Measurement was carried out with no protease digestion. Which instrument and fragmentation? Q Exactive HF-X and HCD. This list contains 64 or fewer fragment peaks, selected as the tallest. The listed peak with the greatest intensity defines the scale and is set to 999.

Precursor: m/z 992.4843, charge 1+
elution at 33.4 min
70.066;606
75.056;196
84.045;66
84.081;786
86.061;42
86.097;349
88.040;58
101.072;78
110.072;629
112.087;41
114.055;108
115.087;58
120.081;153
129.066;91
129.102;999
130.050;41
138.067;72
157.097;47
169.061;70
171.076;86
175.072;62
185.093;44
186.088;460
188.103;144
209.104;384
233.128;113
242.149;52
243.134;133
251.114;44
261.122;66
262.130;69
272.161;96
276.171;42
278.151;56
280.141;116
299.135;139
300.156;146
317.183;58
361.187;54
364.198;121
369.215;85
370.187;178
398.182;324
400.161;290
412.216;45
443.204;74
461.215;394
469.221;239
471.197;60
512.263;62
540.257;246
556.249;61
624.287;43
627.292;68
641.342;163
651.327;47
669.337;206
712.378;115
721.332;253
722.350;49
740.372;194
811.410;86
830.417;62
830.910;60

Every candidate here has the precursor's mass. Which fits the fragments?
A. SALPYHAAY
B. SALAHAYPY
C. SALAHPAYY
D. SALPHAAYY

Answer: A
b and y ion matches: 8 for A, 3 for B, 3 for C and 5 for D.

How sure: 0.99
Assignments:
70.07 imm(P)
86.10 imm(L/I)
110.07 imm(H)
272.16 b3
280.14 internal-HAA
369.22 b4
398.18 internal-PYH
443.20 y4-H2O
461.22 y4
469.22 internal-PYHA
540.26 internal-PYHAA
624.29 y5
641.34 a6
651.33 b6-H2O
669.34 b6
712.38 a7
721.33 y6
740.37 b7
811.41 b8